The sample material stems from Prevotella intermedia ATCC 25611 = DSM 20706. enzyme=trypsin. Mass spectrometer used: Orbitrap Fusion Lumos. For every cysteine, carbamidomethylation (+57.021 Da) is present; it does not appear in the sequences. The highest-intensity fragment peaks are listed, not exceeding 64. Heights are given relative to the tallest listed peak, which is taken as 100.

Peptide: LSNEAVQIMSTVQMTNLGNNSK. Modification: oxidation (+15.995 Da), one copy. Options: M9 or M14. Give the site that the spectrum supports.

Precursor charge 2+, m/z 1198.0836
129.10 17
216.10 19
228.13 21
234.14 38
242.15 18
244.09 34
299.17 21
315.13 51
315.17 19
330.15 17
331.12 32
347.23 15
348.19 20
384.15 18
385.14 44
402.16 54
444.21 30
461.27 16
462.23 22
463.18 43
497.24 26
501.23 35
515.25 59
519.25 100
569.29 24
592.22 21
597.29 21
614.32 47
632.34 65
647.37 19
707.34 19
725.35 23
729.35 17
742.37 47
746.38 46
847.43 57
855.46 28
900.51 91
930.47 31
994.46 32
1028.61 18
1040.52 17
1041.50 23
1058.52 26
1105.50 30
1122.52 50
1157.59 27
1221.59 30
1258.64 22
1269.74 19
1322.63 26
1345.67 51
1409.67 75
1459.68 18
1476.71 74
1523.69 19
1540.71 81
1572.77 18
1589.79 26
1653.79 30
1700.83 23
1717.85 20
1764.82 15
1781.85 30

The signal assigned to y9 at 994.46, y10 at 1122.52 and y13 at 1409.67 is compatible with M14 and not with M9. M14 carries the modification: LSNEAVQIMSTVQM[+15.9949]TNLGNNSK.

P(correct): 0.99
Marked peaks: y2 at 234.14, y3 at 348.19, y4 at 462.23, y5 at 519.25, y6 at 632.34, y7 at 746.38, y8 at 847.43, y9 at 994.46, y10 at 1122.52, y11 at 1221.59, y12 at 1322.63, y13 at 1409.67, y14 at 1540.71, y15 at 1653.79, y16 at 1781.85, b3 at 315.17, b4 at 444.21, b5 at 515.25, b6 at 614.32, b7 at 742.37, b8 at 855.46, y1-H2O at 129.10, y7-NH3 at 729.35, y9-CH4SO at 930.47, y10-CH4SO at 1058.52, y10-NH3 at 1105.50, y11-CH4SO at 1157.59, y12-CH4SO at 1258.64, y13-CH4SO at 1345.67, y14-CH4SO at 1476.71, y14-NH3 at 1523.69, y15-CH4SO at 1589.79, y16-CH4SO at 1717.85, y16-NH3 at 1764.82, b5-H2O at 497.24, b6-NH3 at 597.29, b7-NH3 at 725.35, int. TN at 216.10, int. VQ at 228.13, int. QI at 242.15, int. NE at 244.09, int. AVQ at 299.17, int. NEA at 315.13, int. SNE at 331.12, int. SNEA at 402.16